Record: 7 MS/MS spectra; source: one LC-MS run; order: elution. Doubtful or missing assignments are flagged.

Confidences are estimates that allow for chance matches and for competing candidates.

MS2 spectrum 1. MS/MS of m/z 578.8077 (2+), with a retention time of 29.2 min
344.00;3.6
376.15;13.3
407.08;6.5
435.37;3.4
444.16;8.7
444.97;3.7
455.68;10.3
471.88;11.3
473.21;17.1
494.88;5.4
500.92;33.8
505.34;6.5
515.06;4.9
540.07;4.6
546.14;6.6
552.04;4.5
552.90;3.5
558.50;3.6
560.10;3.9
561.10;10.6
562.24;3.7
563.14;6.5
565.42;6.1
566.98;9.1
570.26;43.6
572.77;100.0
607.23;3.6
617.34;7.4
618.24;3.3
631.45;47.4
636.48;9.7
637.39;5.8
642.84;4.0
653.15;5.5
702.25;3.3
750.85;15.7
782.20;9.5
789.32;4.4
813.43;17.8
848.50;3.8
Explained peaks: -
Peptide: no reliable match

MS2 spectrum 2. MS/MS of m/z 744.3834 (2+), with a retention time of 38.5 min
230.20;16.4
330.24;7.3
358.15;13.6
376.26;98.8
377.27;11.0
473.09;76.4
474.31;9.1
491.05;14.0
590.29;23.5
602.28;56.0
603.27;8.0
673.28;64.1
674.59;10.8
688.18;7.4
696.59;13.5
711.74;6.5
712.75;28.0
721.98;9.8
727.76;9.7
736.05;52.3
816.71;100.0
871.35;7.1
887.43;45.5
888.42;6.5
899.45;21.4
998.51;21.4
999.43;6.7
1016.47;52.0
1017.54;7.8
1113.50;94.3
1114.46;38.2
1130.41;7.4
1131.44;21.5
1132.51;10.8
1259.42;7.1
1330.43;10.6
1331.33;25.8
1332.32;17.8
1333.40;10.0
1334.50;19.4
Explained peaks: -
Peptide: unidentified

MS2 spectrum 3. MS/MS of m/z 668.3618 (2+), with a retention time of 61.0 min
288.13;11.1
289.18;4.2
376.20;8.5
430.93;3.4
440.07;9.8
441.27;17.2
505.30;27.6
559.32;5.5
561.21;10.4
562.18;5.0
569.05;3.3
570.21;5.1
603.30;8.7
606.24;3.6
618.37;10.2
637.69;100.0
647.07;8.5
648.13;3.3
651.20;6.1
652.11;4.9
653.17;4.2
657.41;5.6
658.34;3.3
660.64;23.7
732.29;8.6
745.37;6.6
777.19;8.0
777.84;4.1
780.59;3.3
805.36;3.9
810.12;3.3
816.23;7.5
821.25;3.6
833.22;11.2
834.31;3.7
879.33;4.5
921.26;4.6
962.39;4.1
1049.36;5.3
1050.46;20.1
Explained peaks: -
Peptide: no reliable match

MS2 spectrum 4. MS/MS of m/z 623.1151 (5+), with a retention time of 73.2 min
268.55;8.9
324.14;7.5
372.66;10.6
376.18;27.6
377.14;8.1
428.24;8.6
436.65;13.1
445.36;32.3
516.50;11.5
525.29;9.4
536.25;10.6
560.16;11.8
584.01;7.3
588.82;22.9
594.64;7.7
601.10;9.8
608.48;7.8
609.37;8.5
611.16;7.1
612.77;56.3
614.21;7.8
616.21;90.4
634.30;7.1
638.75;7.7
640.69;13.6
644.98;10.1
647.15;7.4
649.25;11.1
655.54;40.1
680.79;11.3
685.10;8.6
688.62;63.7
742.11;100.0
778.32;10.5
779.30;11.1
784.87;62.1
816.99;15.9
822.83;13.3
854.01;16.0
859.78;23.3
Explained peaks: -
Peptide: none found

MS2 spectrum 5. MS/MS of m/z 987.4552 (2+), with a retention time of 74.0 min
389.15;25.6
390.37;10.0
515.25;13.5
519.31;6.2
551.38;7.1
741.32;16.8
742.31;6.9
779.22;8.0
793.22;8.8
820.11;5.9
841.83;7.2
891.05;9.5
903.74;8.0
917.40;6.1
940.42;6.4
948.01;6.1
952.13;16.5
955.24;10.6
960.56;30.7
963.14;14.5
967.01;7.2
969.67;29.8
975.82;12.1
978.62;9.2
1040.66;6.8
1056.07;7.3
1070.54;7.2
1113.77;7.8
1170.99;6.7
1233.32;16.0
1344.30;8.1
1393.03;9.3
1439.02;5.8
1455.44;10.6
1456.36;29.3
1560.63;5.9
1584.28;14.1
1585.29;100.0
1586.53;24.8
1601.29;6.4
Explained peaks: -
Peptide: unassigned

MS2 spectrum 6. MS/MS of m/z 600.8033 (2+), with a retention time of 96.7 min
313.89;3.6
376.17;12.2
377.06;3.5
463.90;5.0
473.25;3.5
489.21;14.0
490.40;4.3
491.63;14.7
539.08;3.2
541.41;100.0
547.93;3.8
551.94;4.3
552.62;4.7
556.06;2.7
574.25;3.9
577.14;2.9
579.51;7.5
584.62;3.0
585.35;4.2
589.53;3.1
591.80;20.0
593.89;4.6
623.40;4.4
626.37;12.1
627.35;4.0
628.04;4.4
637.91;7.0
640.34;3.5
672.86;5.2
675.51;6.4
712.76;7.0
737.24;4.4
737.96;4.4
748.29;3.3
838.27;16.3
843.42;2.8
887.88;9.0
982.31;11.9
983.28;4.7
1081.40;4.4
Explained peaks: -
Peptide: unidentified

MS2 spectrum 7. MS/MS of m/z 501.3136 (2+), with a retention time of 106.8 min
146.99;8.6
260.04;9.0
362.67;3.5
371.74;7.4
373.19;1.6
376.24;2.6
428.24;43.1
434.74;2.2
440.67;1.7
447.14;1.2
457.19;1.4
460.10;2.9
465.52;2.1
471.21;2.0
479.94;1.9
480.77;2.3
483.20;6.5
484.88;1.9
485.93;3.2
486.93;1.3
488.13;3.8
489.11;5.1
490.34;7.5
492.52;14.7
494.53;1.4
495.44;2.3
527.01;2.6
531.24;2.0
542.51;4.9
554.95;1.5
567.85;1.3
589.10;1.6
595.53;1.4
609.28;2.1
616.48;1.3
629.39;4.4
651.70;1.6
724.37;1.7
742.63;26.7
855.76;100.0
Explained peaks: -
Peptide: unidentified

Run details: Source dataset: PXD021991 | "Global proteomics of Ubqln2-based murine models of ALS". Species in the dataset: Homo sapiens and Mus musculus. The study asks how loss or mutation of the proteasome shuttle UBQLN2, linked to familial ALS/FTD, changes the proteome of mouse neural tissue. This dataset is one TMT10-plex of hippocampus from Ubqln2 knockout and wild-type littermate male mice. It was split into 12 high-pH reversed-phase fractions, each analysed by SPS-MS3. Experimental condition: material: hippocampus; tmt channels: Ubqln2 knockout and wild type littermates mixed; method: TMT10-plex SPS-MS3, Orbitrap Fusion; fraction: 4. Proteolysis: trypsin. For these spectra the fragmentation method was CID. The fragment scans are low resolution (about ±0.5 m/z).